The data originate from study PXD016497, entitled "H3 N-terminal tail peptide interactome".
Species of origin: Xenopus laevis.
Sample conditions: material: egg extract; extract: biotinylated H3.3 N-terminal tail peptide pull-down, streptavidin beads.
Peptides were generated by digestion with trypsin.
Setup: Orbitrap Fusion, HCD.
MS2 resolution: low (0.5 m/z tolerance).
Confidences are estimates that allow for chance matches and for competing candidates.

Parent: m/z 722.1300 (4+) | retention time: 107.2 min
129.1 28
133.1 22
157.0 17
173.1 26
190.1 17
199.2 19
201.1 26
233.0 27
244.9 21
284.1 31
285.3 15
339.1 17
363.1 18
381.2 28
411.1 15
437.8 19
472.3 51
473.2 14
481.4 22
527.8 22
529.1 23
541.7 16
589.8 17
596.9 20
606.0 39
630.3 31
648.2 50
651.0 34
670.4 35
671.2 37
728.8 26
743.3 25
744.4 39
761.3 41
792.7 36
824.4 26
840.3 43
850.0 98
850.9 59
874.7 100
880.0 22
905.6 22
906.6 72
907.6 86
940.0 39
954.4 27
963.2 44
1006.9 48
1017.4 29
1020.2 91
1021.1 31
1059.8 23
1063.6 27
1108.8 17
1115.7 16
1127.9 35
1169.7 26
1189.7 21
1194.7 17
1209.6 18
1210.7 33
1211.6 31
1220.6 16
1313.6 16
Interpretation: M(ox)ITSAAGILSLLDEDEPQLKEFALHK (0.99)
Formula: C128H209N31O42S
Monoisotopic mass: 2884.4892 Da
Mass error: +0.6 ppm
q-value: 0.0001
Peaks accounted for:
129.1 28 y1-H2O
133.1 22 unassigned
157.0 17 unassigned
173.1 26 unassigned
190.1 17 unassigned
199.2 19 y3²⁺
201.1 26 unassigned
233.0 27 a2
244.9 21 unassigned
284.1 31 y2
285.3 15 unassigned
339.1 17 unassigned
363.1 18 unassigned
381.2 28 unassigned
411.1 15 unassigned
437.8 19 b9²⁺
472.3 51 unassigned
473.2 14 unassigned
481.4 22 b10²⁺
527.8 22 unassigned
529.1 23 unassigned
541.7 16 unassigned
589.8 17 unassigned
596.9 20 unassigned
606.0 39 y10²⁺
630.3 31 b7-H2O
648.2 50 b7
651.0 34 unassigned
670.4 35 y11²⁺
671.2 37 unassigned
728.8 26 unassigned
743.3 25 b8-H2O
744.4 39 y6
761.3 41 b8
792.7 36 y13²⁺
824.4 26 unassigned
840.3 43 unassigned
850.0 98 y14²⁺
850.9 59 unassigned
874.7 100 b9
880.0 22 unassigned
905.6 22 unassigned
906.6 72 y15²⁺
907.6 86 unassigned
940.0 39 unassigned
954.4 27 unassigned
963.2 44 y16²⁺
1006.9 48 y17²⁺
1017.4 29 unassigned
1020.2 91 unassigned
1021.1 31 unassigned
1059.8 23 unassigned
1063.6 27 unassigned
1108.8 17 unassigned
1115.7 16 unassigned
1127.9 35 unassigned
1169.7 26 b12-H2O
1189.7 21 unassigned
1194.7 17 unassigned
1209.6 18 b22²⁺
1210.7 33 y10
1211.6 31 y10 iso1
1220.6 16 unassigned
1313.6 16 y24²⁺